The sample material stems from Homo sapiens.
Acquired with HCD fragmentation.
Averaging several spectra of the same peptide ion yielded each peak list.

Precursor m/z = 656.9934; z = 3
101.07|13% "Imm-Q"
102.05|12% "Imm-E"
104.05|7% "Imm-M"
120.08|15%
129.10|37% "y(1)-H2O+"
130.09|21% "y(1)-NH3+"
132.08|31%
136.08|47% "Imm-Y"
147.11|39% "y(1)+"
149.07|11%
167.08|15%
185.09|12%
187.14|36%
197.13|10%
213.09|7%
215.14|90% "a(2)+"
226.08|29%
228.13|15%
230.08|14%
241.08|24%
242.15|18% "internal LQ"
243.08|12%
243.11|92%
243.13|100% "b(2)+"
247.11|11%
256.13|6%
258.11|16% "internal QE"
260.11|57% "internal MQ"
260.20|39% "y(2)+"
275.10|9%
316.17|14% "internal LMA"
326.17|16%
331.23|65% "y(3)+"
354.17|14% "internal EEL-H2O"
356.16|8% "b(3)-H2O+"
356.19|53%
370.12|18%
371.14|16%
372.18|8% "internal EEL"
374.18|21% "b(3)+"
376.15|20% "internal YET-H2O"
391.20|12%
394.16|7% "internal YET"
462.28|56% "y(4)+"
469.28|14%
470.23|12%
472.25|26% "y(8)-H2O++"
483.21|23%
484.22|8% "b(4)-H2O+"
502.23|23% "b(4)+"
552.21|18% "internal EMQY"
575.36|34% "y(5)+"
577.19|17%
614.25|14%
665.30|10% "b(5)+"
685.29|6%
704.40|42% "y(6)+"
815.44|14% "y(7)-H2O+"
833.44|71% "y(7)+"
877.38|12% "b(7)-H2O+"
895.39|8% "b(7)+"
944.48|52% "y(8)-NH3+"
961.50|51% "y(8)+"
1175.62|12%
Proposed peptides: {"LEMQYETLQEELMALK": "confident, 99%"}
Mods: none
Share of listed intensity explained: 66%
Cleavages seen: 13 of 15
Protein: Keratin, type I cytoskeletal 9 (KRT9, P35527)
Organism: Homo sapiens
Order not shown by the fragments: L1-E2, E6-T7